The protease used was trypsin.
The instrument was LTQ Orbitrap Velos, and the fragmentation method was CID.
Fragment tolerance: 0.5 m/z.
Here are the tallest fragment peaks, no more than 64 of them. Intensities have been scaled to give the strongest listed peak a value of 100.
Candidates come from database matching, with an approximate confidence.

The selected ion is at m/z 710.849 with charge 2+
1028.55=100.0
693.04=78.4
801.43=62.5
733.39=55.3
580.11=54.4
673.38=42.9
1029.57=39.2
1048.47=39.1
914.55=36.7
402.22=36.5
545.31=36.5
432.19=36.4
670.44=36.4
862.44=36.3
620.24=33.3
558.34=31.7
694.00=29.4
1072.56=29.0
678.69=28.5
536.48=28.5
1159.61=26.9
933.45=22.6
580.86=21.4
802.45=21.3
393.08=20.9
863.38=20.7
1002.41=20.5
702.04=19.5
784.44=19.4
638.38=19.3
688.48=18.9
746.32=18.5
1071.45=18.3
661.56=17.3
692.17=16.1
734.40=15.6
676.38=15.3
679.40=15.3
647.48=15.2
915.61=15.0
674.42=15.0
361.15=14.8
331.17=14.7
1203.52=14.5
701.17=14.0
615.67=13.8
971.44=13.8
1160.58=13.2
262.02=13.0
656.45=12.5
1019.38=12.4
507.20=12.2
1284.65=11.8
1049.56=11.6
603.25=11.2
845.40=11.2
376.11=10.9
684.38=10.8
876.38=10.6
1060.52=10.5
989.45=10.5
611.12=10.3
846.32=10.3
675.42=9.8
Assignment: M(ox)NMNLQDGVALAK, firm
Modifications: oxidation on M1; Molecular formula: C58H101N17O20S2; Explained intensity: 46%; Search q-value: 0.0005; Residues whose order the peaks leave open: M1-N2, G8-V9, A12-K13
Ion assignments: {"262.02": "b2", "331.17": "y3", "376.11": "b3-NH3", "393.08": "b3", "402.22": "y4", "507.20": "b4", "558.34": "y6", "580.11": "y11^2", "603.25": "b5-NH3", "620.24": "b5", "673.38": "y7", "674.42": "y7 isotope", "702.04": "precursor-H2O^2", "784.44": "y8-NH3", "801.43": "y8", "802.45": "y8 isotope", "845.40": "b7-H2O", "914.55": "y9", "915.61": "y9 isotope", "1002.41": "b9-NH3", "1019.38": "b9", "1028.55": "y10", "1029.57": "y10 isotope", "1159.61": "y11", "1160.58": "y11 isotope", "1203.52": "b11"}